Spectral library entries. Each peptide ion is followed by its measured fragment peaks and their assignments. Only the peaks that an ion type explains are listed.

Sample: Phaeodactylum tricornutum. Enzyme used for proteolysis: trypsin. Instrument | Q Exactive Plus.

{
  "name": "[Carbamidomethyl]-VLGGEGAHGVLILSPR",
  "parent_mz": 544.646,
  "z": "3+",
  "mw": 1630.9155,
  "mzs": [1119.67, 991.60, 854.54, 797.52, 778.38, 738.42, 698.45, 681.87, 672.87, 653.36, 585.37, 560.33, 496.30, 472.29, 359.20, 294.15, 272.17, 270.18, 266.12, 255.14, 244.09, 242.18, 228.13, 227.17, 226.08, 201.12, 199.18, 195.09, 187.07, 175.12, 173.13, 159.08, 158.09, 129.10],
  "intensities": [2, 12, 30, 6, 4, 9, 14, 26, 3, 3, 7, 3, 16, 7, 7, 2, 5, 4, 2, 5, 4, 36, 2, 3, 2, 3, 5, 2, 3, 10, 2, 2, 2, 100],
  "label": ["y11", "y9", "y8", "y7", "b8", "y15++", "y6", "y14++", "y14-H2O++", "y13++", "y5", "y11++", "y9++", "y4", "y3", "internal HGV", "y2", "b2", "internal GAH", "y2-NH3", "internal GGE", "a2", "y4-NH3++", "internal LI", "internal GGE-H2O", "internal LS", "internal LI-CO", "internal HG", "internal GE", "y1", "internal LS-CO", "internal GE-CO", "y1-NH3", "a1"]
}
ID confidence: high

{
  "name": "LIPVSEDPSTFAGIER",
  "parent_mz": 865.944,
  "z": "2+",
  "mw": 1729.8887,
  "mzs": [1504.72, 1407.68, 1308.60, 1290.59, 1221.57, 1092.53, 977.50, 960.49, 959.49, 880.45, 793.42, 752.86, 743.86, 692.38, 545.30, 528.23, 489.76, 489.25, 474.26, 413.20, 332.11, 324.23, 304.16, 284.16, 266.15, 242.15, 227.17, 217.08, 211.14, 199.18, 197.13, 187.11, 185.09, 183.15, 175.12, 171.11, 169.13, 143.12, 120.08],
  "intensities": [12, 8, 43, 3, 9, 15, 100, 3, 3, 4, 4, 12, 4, 6, 5, 25, 3, 2, 4, 7, 6, 2, 3, 14, 4, 3, 8, 3, 3, 20, 38, 4, 2, 4, 14, 1, 68, 4, 10],
  "label": ["y14", "y13", "y12", "y12-H2O", "y11", "y10", "y9", "y9-H2O M+1", "y9-H2O", "y8", "y7", "y14++", "y14-H2O++", "y6", "y5", "internal PVSED", "y9++ M+1", "y9++", "y4", "internal PVSE", "internal SED", "b3", "y2", "internal PVS", "internal PVS-H2O", "internal AGI", "b2", "internal SE", "internal IP", "a2", "internal PV", "internal VS", "internal PS", "internal IP-CO", "y1", "internal GI", "internal PV-CO", "internal GI-CO", "imm F"]
}
ID confidence: high